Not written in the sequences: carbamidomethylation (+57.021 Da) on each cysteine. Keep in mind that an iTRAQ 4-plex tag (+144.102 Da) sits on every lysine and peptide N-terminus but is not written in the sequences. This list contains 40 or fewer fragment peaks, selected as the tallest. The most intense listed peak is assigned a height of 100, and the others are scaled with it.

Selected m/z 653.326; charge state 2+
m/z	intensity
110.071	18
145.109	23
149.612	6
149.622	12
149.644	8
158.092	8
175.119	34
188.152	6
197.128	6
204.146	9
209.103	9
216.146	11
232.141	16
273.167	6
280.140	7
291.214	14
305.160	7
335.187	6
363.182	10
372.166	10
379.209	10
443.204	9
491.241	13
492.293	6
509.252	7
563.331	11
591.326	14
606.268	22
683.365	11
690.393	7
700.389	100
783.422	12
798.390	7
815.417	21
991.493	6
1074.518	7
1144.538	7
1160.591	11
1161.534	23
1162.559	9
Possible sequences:
  SMQN(deam)HAAVFR 0.99
Elemental formula: C53[13C]3H88N17[15N]O16S
Share of listed intensity explained: 69%
Cleavages seen: 8 of 9
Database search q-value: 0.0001
Residues the ladder does not order: V8-F9
Fragment matches: 175.119 is y1, 492.293 is y4, 563.331 is y5, 700.389 is y6, 815.417 is y7, 1074.518 is y9, 232.141 is b1, 363.182 is b2, 491.241 is b3, 606.268 is b4, 372.166 is b5++, 443.204 is b7++, 158.092 is y1-NH3, 305.160 is y2-NH3, 683.365 is y6-NH3, 798.390 is y7-NH3, 204.146 is a1, 335.187 is a2, 209.103 is int. HA, 280.140 is int. HAA, 379.209 is int. HAAV, 110.071 is immonium H, 145.109 is tag ion

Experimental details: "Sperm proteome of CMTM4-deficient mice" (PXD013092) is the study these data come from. Sample from Mus musculus. Experimental condition: material: sperm; itraq mix: Cmtm4 knockout and wild type. The protease here was trypsin. Source instrument: Q Exactive.